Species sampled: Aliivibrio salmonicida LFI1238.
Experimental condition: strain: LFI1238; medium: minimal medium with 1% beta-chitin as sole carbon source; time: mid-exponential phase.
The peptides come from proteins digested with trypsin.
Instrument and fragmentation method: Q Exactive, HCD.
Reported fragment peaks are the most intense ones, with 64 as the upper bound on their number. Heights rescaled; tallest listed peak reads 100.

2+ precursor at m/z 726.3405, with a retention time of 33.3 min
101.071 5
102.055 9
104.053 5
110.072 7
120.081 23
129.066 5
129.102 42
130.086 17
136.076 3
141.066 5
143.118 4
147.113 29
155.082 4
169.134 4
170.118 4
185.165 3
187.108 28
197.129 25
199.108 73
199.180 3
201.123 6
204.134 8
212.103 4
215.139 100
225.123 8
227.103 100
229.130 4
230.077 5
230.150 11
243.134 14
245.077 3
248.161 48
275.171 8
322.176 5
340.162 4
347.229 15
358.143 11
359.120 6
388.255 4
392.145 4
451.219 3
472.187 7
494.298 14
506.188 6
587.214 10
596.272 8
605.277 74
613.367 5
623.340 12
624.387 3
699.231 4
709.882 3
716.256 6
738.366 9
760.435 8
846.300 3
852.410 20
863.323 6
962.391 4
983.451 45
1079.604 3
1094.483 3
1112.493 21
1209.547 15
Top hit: ELPEMNDEFVTK [99%]
Modifications: none | Monoisotopic mass: 1450.6650 Da | Precursor error: +1.0 ppm | Explained intensity: 82% | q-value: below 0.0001 | Source protein: Trigger factor (tig, B6EHK2) | Position in protein: 244-255 | Organism: Aliivibrio salmonicida | Observed mass: 1450.666 Da | Stretches of unproven order: E1-L2
Matched peaks:
- a(2), 215.139
- internal-PE, 227.103
- y(10)(2+), 605.277
- internal-PE-28, 199.108
- y(2), 248.161
- y(8), 983.451
- y(1)-18, 129.102
- y(1), 147.113
- immonium F, 120.081
- y(9), 1112.493
- y(7), 852.410
- y(1)-17, 130.086
- y(10), 1209.547
- y(3), 347.229
- b(2), 243.134
- y(4), 494.298
- y(5), 623.340
- internal-PEM, 358.143
- y(2)-18, 230.150
- internal-PEMND, 587.214
- y(6), 738.366
- a(1), 102.055
- y(10)-18(2+), 596.272
- b(2)-18, 225.123
- internal-PEMN, 472.187
- internal-NDE, 359.120
- internal-NDEF, 506.188
- internal-PEMNDE, 716.256
- internal-VT, 201.123
- immonium M, 104.053
- b(3)-18, 322.176
- internal-ND, 230.077
- internal-DEF, 392.145
- y(9)-18, 1094.483
- internal-DE, 245.077
- b(4)-18, 451.219
Probable second peptide in the scan: KLNSAVFPGGQGGPLMHVIAGK, 3+, precursor 726.73. Ions: y(2) 204.134, y(3) 275.171, y(4) 388.255, b(6) 613.367, y(6) 624.387, b(7) 760.435, y(11) 1079.604